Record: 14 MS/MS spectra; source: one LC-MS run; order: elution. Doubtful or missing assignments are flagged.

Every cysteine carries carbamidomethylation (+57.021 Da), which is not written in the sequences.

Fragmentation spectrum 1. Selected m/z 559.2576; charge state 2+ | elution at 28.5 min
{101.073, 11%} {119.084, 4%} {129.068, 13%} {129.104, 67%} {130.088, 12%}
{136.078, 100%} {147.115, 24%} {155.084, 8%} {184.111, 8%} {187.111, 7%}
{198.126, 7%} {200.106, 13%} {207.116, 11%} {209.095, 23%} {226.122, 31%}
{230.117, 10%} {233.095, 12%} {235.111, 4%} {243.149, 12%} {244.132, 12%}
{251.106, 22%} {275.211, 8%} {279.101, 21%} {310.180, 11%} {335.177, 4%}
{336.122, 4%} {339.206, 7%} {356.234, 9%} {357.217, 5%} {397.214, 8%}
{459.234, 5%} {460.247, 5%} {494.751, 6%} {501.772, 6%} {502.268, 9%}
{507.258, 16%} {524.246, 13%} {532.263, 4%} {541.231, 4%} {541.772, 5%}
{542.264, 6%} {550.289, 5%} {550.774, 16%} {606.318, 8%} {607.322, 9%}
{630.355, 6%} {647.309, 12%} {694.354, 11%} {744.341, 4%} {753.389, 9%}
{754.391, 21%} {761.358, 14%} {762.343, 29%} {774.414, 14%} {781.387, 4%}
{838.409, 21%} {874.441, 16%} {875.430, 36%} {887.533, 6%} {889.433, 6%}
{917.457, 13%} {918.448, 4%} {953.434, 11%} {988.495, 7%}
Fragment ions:
147.115,y1 +K
524.246,y4 +TM[+15.9949]E
694.354,y6 +GI
781.387,y7 +S
838.409,y8 +G
953.434,y9 +D
279.101,b2 +YD
336.122,b3 +G
129.104,y1-H2O
130.088,y1-NH3
460.247,y4-CH4SO
630.355,y6-CH4SO
774.414,y8-CH4SO
889.433,y9-CH4SO
251.106,a2
136.078,Imm-Y
Top hit: YDGSGITM[+15.9949]EK at M+1
Conf.: 0.99
Mods: oxidation on M8
Share of listed intensity explained: 40%
Backbone bonds with an ion: 6 of 9
Protein match: ParA family protein (RAK27_18570, A0AAW9K8Z1)
Observed mass: 1116.501 Da (M+1 peak)

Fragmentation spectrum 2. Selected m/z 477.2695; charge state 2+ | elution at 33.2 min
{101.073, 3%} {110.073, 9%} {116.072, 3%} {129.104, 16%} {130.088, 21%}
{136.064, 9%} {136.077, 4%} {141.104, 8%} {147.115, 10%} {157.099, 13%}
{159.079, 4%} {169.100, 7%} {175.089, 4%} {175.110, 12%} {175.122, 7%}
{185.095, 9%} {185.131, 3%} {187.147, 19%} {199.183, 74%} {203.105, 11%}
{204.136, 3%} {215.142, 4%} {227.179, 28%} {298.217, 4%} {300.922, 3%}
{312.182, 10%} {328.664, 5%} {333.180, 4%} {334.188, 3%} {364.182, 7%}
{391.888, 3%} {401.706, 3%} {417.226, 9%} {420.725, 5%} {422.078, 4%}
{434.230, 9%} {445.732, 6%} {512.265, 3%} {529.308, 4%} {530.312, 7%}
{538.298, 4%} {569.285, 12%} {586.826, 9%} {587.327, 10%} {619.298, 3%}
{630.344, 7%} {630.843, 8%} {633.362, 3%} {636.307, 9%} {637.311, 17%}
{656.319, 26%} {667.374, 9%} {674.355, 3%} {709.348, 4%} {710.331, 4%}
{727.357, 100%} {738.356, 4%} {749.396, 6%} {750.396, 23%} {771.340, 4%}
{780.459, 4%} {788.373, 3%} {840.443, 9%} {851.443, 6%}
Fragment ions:
175.122,y1 +R
312.182,y2 +H
512.265,y4 +AE
569.285,y5 +G
656.319,y6 +S
328.664,y6^2
727.357,y7 +A
364.182,y7^2
840.443,y8 +I
420.725,y8^2
227.179,b2 +II
298.217,b3 +A
709.348,y7-H2O
710.331,y7-NH3
199.183,a2
159.079,int. AS
185.131,int. IA
110.073,Imm-H
Top hit: IIASGAEHR
Conf.: 0.99
Mods: none
Share of listed intensity explained: 48%
Backbone bonds with an ion: 7 of 8
Protein match: Thioredoxin reductase (trxB, A0AAW9K8Y7)
Observed mass: 952.524 Da

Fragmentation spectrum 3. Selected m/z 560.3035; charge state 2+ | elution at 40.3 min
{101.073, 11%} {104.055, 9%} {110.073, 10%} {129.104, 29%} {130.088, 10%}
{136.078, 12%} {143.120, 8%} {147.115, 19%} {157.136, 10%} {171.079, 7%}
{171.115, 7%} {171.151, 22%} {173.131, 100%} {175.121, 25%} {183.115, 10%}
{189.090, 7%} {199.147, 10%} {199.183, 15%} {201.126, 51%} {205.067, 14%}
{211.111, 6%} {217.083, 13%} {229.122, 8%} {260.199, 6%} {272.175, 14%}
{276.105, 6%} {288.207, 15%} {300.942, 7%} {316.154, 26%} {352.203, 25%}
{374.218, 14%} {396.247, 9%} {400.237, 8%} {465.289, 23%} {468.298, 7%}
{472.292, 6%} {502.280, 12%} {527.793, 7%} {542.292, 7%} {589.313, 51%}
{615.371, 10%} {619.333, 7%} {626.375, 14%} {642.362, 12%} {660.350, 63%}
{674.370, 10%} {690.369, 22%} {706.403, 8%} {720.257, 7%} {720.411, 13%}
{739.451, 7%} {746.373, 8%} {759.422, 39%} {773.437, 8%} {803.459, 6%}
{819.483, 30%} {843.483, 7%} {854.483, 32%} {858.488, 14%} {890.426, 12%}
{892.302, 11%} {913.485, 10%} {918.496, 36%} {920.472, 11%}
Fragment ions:
175.121,y1 +R
272.175,y2 +P
472.292,y4 +TV
619.333,y5 +M[+15.9949]
690.369,y6 +A
803.459,y7 +I
201.126,b2 +TV
316.154,b3 +D
739.451,y7-CH4SO
854.483,y8-CH4SO
183.115,b2-H2O
173.131,a2
104.055,Imm-M
Top hit: TVDIAM[+15.9949]TVPR at M+1
Conf.: 0.99
Mods: oxidation on M6
Share of listed intensity explained: 30%
Backbone bonds with an ion: 7 of 9
Protein match: 2-succinyl-5-enolpyruvyl-6-hydroxy-3-cyclohexene-1-carboxylate synthase (menD, A0AAW9JUB2)
Observed mass: 1118.592 Da (M+1 peak)

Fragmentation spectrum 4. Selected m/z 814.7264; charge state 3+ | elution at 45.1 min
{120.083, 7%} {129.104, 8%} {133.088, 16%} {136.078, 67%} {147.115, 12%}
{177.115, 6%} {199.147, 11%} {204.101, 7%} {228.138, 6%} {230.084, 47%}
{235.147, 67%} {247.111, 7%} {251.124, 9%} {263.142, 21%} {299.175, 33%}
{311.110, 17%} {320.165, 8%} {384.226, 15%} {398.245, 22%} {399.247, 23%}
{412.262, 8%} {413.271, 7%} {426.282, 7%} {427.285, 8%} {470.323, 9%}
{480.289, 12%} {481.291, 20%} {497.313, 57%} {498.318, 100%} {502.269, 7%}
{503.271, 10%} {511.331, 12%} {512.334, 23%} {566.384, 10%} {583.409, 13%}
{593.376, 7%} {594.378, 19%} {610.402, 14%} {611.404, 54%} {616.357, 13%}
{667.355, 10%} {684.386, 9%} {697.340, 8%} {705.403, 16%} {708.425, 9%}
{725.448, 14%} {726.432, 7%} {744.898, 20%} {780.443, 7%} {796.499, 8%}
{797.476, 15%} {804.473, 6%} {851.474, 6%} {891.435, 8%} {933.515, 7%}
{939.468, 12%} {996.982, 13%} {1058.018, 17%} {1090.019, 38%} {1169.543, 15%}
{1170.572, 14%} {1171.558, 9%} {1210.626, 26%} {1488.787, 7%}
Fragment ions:
667.355,y5
851.474,y7 +AL
1488.787,y13
744.898,y13^2
939.468,y17^2
996.982,y18^2 +D
1090.019,y20^2 +GE
1171.558,y21^2 +Y
263.142,b2 +VY
320.165,b3 +G
1058.018,y20-CH4SO^2
235.147,a2
136.078,Imm-Y
Top hit: VYGEDGGQM[+15.9949]PPKEADALTEYVR at M+1
Conf.: 0.90
Mods: oxidation on M9
Share of listed intensity explained: 26%
Backbone bonds with an ion: 8 of 21
Protein match: Phosphoglucomutase (RAK27_08770, A0AAW9K4Y3)
Observed mass: 2441.157 Da (M+1 peak)

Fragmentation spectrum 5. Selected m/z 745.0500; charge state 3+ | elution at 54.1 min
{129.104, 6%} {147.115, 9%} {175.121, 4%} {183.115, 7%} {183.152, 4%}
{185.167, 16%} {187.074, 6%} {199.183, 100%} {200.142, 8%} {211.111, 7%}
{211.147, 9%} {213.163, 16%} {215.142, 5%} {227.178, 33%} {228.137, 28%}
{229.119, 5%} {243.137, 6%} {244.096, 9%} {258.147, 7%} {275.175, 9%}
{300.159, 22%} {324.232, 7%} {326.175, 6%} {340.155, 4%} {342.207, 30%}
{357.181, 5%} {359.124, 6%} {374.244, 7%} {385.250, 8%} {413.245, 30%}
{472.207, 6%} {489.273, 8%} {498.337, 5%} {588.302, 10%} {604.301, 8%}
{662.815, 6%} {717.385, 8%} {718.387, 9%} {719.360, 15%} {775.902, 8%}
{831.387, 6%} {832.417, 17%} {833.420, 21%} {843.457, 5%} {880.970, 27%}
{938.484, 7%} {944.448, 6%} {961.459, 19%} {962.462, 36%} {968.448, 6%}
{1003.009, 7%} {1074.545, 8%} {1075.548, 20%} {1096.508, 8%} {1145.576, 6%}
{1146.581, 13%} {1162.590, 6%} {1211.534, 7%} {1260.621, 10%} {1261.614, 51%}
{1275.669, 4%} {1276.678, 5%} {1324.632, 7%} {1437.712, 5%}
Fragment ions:
175.121,y1 +R
588.302,y5
831.387,y7 +NE
968.448,y8 +H
1096.508,y10 +GA
1211.534,y11 +D
1324.632,y12 +L
662.815,y12^2
1437.712,y13 +I
719.360,y13^2
775.902,y14^2 +I
880.970,y16^2 +PL
938.484,y17^2 +D
1003.009,y18^2 +E
228.137,b2 +IN
357.181,b3 +E
472.207,b4 +D
211.111,b2-NH3
340.155,b3-NH3
200.142,a2
244.096,int. DGA
324.232,int. PLI
326.175,int. DPL
342.207,int. ILD
359.124,int. NED
Top hit: INEDPLIILDGAHNEPAMNR at M+1
Conf.: 0.99
Mods: none
Share of listed intensity explained: 30%
Backbone bonds with an ion: 12 of 19
Protein match: Dihydrofolate synthase/folylpolyglutamate synthase (RAK27_16295, A0AAW9K7N2)
Observed mass: 2232.128 Da (M+1 peak)

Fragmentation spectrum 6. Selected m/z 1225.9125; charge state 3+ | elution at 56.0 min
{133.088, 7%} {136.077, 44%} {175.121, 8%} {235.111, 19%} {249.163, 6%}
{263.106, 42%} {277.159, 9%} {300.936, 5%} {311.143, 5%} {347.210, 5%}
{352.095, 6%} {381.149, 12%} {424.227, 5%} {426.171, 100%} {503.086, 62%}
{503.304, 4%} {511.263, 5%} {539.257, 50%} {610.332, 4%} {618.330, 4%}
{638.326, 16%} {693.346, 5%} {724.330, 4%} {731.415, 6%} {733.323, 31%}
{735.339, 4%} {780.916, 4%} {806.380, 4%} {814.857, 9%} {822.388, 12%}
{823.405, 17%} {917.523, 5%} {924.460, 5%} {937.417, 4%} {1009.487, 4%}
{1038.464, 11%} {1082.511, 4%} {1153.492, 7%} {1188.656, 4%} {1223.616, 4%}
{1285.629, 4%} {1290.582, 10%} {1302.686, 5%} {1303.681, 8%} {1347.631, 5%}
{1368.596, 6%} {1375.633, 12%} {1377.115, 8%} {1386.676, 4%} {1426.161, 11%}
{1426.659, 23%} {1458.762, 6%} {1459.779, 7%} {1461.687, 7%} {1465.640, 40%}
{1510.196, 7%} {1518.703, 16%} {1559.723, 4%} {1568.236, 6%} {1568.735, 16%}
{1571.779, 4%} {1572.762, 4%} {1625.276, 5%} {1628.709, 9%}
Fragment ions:
175.121,y1 +R
347.210,y3 +TA
693.346,y6 +NTM
822.388,y7 +E
937.417,y8 +D
1038.464,y9 +T
1153.492,y10 +D
1368.596,y13 +GSA
1465.640,y14 +P
733.323,y14^2
1628.709,y15 +Y
814.857,y15^2
1290.582,y24^2
1375.633,y26^2 +GL
1426.161,y27^2 +T
1461.687,y28^2 +A
1518.703,y29^2 +N
1568.236,y30^2 +V
263.106,b2 +DF
426.171,b3 +Y
539.257,b4 +L
638.326,b5 +V
823.405,b7 +NA
924.460,b8 +T
1510.196,y29-NH3^2
1559.723,y30-NH3^2
735.339,b6-NH3
806.380,b7-NH3
235.111,a2
511.263,a4
610.332,a5
249.163,int. YL-CO
277.159,int. YL
311.143,int. FY
424.227,int. FYL
136.077,Imm-Y
1426.659,y27^2 iso1
1568.735,y30^2 iso1
Top hit: DFYLVNATGLTNSDLHGNIYPGSADTDENTMTAR at M+2
Conf.: 0.99
Mods: none
Share of listed intensity explained: 75%
Backbone bonds with an ion: 18 of 33
Protein match: serine-type D-Ala-D-Ala carboxypeptidase (RAK27_15080, A0AAW9K5Y1)
Observed mass: 3674.716 Da (M+2 peak)

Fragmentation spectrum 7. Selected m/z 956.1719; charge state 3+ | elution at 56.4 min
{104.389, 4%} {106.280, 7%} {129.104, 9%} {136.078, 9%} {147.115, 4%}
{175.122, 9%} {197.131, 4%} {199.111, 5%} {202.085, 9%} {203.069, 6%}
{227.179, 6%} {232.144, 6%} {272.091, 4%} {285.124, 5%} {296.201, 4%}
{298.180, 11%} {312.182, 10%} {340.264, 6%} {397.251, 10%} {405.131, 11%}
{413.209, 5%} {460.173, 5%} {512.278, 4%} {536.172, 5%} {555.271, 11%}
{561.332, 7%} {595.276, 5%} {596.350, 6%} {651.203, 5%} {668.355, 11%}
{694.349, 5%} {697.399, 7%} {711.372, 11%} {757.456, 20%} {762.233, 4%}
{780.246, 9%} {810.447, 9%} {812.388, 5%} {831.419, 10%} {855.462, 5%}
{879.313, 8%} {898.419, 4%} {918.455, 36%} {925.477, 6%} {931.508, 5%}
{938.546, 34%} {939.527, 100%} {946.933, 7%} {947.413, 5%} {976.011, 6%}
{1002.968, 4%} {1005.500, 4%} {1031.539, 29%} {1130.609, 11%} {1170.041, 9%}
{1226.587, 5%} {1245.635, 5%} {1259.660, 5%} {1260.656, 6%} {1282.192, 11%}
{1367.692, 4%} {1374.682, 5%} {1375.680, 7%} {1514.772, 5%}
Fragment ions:
175.122,y1 +R
232.144,y2 +G
925.477,y18^2
976.011,y19^2 +T
1282.192,y25^2
202.085,b2 +NS
285.124,b3-H2O
136.078,Imm-Y
Top hit: NSTPTTSLLTITSNVVYGKATGNTPDGR at M+1
Conf.: 0.60
Observed mass: 2865.494 Da (M+1 peak)

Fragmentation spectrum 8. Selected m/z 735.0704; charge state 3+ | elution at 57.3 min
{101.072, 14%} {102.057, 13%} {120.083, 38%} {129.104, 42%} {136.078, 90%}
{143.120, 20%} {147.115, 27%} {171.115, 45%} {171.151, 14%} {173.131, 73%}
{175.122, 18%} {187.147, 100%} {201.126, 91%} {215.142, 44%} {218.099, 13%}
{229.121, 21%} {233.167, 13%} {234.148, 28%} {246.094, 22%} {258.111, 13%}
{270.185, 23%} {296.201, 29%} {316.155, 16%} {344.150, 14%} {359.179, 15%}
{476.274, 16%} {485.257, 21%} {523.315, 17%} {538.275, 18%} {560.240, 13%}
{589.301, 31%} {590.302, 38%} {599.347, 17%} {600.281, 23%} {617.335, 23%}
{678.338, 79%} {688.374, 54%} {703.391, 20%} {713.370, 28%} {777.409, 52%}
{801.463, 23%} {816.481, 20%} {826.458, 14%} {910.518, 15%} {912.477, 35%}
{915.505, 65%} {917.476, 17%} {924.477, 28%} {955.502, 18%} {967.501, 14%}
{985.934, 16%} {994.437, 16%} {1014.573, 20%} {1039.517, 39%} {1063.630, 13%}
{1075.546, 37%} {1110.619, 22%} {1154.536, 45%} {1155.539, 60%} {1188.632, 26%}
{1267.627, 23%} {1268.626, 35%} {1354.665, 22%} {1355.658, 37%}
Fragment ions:
147.115,y1 +K
617.335,y5
688.374,y6 +A
801.463,y7 +L
915.505,y8 +N
1014.573,y9 +V
599.347,b5
912.477,b8 +SPE
1075.546,b9 +Y
538.275,b9^2
1188.632,b10 +L
129.104,y1-H2O
316.155,int. EVS
101.072,Imm-Q
102.057,Imm-E
136.078,Imm-Y
Top hit: KIEEVSPEYLVNLANQVEK at M+1
Conf.: 0.90
Mods: none
Share of listed intensity explained: 27%
Backbone bonds with an ion: 9 of 18
Protein match: Sucrose-6-phosphate hydrolase (RAK27_02520, A0AAW9JPM2)
Observed mass: 2202.189 Da (M+1 peak)

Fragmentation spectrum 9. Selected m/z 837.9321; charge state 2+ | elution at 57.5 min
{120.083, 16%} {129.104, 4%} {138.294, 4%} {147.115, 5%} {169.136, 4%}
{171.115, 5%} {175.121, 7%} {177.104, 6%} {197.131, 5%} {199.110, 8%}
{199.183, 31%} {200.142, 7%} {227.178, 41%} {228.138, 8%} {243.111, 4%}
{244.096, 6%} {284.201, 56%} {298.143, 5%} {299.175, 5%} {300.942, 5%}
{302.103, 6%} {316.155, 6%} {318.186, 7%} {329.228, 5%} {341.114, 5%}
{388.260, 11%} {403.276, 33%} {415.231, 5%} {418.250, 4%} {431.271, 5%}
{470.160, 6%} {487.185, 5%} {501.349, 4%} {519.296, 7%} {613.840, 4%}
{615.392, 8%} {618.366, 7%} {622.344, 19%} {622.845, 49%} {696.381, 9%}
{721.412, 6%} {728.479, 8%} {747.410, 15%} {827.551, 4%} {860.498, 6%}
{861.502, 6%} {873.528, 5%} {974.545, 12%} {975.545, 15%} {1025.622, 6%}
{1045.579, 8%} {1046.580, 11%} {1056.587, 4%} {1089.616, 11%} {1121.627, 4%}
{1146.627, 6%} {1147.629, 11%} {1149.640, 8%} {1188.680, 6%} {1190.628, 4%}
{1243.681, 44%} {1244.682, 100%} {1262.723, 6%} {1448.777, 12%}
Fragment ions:
147.115,y1 +K
388.260,y4 +GAL
501.349,y5 +I
615.392,y6 +N
728.479,y7 +I
827.551,y8 +V
1089.616,y10 +DM[+15.9949]
1188.680,y11 +V
244.096,b3 +N[+0.9840]GA
487.185,b5 +NE
129.104,y1-H2O
341.114,b4-NH3
470.160,b5-NH3
Top hit: N[+0.9840]GANEVDM[+15.9949]VINIGALK
Conf.: 0.75
Close rivals: NGAN[+0.9840]EVDM[+15.9949]VINIGALK 0.10
Same sequence; the site is what is uncertain.
Protein match: Deoxyribose-phosphate aldolase (deoC, A0AAW9JNJ1)
Observed mass: 1673.850 Da

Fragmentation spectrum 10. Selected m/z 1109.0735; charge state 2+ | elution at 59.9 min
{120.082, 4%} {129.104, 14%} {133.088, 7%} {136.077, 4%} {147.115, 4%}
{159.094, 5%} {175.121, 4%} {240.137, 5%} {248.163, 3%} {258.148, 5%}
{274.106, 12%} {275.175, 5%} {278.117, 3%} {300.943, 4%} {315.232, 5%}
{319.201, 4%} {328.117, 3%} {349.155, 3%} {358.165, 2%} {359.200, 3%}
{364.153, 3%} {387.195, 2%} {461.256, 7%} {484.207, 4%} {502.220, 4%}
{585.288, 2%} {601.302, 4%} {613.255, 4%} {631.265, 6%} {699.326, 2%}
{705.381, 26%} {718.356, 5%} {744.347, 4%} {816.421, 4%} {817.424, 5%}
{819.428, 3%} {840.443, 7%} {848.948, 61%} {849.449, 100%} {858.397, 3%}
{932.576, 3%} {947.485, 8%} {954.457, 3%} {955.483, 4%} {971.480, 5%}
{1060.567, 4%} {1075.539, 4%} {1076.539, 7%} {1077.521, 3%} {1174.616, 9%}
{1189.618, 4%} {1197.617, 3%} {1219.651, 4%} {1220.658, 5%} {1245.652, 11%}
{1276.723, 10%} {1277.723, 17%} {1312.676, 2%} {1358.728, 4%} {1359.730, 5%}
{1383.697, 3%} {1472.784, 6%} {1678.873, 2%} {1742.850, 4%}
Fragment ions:
147.115,y1 +K
275.175,y2 +Q
461.256,y3 +W
705.381,y5 +PF
947.485,y7 +NQ
1060.567,y8 +L
1174.616,y9 +N
1245.652,y10 +A
1358.728,y11 +L
1472.784,y12 +N
274.106,b3 +TGD
387.195,b4 +I
502.220,b5 +D
631.265,b6 +E
744.347,b7 +L
858.397,b8 +N
971.480,b9 +L
1383.697,b13
129.104,y1-H2O
258.148,y2-NH3
816.421,y6-NH3
848.948,y14-H2O^2
849.449,y14-NH3^2
484.207,b5-H2O
613.255,b6-H2O
954.457,b9-NH3
358.165,int. IDE
120.082,Imm-F
159.094,Imm-W
817.424,y6-NH3 iso1
1359.730,y11 iso1
Top hit: TGDIDELNLANLNQPFWQK at M+1
Conf.: 0.99
Mods: none
Share of listed intensity explained: 70%
Backbone bonds with an ion: 15 of 18
Protein match: 3'-5' exonuclease DinG (dinG, A0AAW9K8G3)
Observed mass: 2216.132 Da (M+1 peak)

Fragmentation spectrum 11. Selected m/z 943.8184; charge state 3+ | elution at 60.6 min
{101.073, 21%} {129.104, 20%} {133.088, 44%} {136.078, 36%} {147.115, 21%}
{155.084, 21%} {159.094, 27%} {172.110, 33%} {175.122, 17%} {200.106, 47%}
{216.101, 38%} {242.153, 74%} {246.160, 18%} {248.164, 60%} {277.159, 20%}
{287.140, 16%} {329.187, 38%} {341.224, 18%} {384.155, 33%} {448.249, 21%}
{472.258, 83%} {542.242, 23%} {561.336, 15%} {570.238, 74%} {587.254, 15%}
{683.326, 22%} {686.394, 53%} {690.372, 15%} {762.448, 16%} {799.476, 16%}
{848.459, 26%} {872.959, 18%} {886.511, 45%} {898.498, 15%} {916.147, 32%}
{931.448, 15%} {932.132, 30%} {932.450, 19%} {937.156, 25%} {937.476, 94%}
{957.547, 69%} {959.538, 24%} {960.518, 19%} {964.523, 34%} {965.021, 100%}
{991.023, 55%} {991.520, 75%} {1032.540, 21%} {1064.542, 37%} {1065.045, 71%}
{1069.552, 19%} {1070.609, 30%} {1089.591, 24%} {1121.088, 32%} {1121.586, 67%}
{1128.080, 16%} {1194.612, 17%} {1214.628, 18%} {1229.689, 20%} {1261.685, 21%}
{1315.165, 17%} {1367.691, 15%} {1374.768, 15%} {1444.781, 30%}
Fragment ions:
147.115,y1 +K
248.164,y2 +T
448.249,y4 +AE
561.336,y5 +L
690.372,y6 +E
1261.685,y11
1374.768,y12 +L
848.459,y15^2 +SAY
991.023,y18^2 +GEV
1064.542,y19^2 +M[+15.9949]
1121.088,y20^2 +L
200.106,b2 +QA
287.140,b3 +S
587.254,b5 +NW
129.104,y1-H2O
1032.540,y19-CH4SO^2
384.155,b4-NH3
570.238,b5-NH3
683.326,b6-NH3
101.073,a1
172.110,a2
937.156,precursor-H2O^3
937.476,precursor-NH3^3
136.078,Imm-Y
159.094,Imm-W
991.520,y18^2 iso1
1065.045,y19^2 iso1
1121.586,y20^2 iso1
Top hit: QASNWLM[+15.9949]GEVSAYLNSEKLELAETK at M+2
Conf.: 0.95
Mods: oxidation on M7
Share of listed intensity explained: 48%
Backbone bonds with an ion: 13 of 24
Protein match: Aspartyl/glutamyl-tRNA(Asn/Gln) amidotransferase subunit B (gatB, A0AAW9JTS0)
Observed mass: 2828.433 Da (M+2 peak)

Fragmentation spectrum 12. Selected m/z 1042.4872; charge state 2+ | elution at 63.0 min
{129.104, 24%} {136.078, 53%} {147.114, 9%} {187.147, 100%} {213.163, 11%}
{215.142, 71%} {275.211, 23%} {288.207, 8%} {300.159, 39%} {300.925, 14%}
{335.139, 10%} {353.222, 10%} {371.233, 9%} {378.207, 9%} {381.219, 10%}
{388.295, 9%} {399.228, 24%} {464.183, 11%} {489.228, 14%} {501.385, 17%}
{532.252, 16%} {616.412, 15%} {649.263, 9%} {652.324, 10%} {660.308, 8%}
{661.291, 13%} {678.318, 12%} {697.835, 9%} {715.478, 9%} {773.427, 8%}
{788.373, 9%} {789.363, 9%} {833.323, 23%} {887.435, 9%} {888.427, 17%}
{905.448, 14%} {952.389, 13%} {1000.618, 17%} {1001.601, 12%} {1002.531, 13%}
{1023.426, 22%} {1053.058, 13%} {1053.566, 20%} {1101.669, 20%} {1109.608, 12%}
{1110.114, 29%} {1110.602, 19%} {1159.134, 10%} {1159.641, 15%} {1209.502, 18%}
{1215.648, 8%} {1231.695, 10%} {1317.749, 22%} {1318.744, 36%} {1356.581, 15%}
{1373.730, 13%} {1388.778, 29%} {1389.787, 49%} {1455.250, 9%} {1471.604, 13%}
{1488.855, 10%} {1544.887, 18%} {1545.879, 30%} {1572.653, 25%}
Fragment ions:
489.228,y4
649.263,y5 +C
952.389,y7 +TW[+15.9949]
1023.426,y8 +A
1209.502,y9 +W
1356.581,y10 +F
1471.604,y11 +D
1572.653,y12 +T
300.159,b3 +EGL
399.228,b4 +V
381.219,b4-H2O
371.233,a4
Top hit: EGLVITDFWATW[+15.9949]CGPCR
Conf.: 0.75
Observed mass: 2082.960 Da

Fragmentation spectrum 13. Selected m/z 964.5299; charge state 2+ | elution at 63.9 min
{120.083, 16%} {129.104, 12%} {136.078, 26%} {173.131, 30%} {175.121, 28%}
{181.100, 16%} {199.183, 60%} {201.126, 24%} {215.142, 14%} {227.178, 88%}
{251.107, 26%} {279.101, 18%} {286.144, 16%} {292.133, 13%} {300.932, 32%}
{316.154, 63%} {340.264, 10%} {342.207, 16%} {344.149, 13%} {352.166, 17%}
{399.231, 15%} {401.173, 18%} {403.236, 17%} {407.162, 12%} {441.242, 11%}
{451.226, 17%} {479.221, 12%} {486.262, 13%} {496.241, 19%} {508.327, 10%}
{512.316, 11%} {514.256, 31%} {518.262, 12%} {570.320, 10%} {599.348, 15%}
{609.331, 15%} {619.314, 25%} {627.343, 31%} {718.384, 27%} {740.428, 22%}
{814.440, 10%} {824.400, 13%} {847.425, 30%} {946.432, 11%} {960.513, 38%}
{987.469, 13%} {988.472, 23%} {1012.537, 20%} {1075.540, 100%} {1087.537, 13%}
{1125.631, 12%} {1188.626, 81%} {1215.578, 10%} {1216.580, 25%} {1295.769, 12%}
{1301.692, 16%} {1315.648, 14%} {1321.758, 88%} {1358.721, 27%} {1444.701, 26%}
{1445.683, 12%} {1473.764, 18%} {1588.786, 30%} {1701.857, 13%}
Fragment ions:
175.121,y1 +R
403.236,y3 +ID
518.262,y4 +D
619.314,y5 +T
718.384,y6 +V
847.425,y7 +E
960.513,y8 +L
1075.540,y9 +D
1188.626,y10 +I
1358.721,y12 +GL
1473.764,y13 +D
1588.786,y14 +D
1701.857,y15 +L
227.178,b2 +IL
340.264,b3 +L
570.320,b5 +DD
627.343,b6 +G
740.428,b7 +L
609.331,b6-H2O
199.183,a2
599.348,a6
173.131,int. VT-CO
201.126,int. VT
286.144,int. DGL
316.154,int. VTD
342.207,int. LLD
344.149,int. LDD
399.231,int. DGLI
401.173,int. LDDG
Top hit: ILLDDGLIDLEVTDIDR
Conf.: 0.99
Mods: none
Share of listed intensity explained: 58%
Backbone bonds with an ion: 14 of 16
Protein match: Pyruvate kinase (pyk, A0AAW9JYQ7)
Observed mass: 1927.045 Da

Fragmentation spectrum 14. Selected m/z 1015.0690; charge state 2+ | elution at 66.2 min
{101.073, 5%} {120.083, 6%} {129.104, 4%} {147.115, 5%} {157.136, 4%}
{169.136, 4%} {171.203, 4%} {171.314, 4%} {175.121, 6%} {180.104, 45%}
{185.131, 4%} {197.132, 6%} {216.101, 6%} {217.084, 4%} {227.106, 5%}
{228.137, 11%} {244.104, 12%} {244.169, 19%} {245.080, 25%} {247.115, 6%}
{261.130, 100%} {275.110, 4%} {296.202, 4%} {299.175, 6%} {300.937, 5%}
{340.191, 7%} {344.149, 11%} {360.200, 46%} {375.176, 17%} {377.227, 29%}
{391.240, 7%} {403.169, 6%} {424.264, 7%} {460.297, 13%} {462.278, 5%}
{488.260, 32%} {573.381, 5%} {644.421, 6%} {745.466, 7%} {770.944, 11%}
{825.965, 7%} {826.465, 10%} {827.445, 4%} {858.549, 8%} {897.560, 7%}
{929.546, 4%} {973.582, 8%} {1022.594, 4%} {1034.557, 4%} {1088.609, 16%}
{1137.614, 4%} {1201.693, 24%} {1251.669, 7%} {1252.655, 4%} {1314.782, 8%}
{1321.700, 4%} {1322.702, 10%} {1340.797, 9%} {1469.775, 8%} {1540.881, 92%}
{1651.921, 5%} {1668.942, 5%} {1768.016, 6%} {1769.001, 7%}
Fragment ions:
175.121,y1 +R
460.297,y4 +TLA
573.381,y5 +I
644.421,y6 +A
745.466,y7 +T
858.549,y8 +L
973.582,y9 +D
1088.609,y10 +D
1201.693,y11 +I
1314.782,y12 +I
1540.881,y14 +PE
770.944,y14^2
1668.942,y15 +Q
1768.016,y16 +V
261.130,b2 +IM[+15.9949]
360.200,b3 +V
488.260,b4 +Q
827.445,b7 +PEI
1651.921,y15-NH3
825.965,y15-H2O^2
826.465,y15-NH3^2
197.132,b2-CH4SO
296.202,b3-CH4SO
424.264,b4-CH4SO
157.136,int. AI-CO
185.131,int. AI
227.106,int. PE
228.137,int. VQ
247.115,int. M[+15.9949]V
340.191,int. PEI
344.149,int. IDD
375.176,int. M[+15.9949]VQ
101.073,Imm-Q
Top hit: IM[+15.9949]VQPEIIDDLTAITLAR at M+1
Conf.: 0.99
Mods: oxidation on M2
Share of listed intensity explained: 65%
Backbone bonds with an ion: 13 of 17
Protein match: Ribonuclease Y (rny, A0AAW9JNU4)
Observed mass: 2028.123 Da (M+1 peak)

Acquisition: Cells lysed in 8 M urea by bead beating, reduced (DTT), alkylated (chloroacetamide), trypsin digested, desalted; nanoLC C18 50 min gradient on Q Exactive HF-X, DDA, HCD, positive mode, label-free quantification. The sample: material: bacterial cells; medium: meat simulation medium; time: exponential growth phase. Proteins were cut into peptides with trypsin. Setup: Q Exactive HF-X, HCD.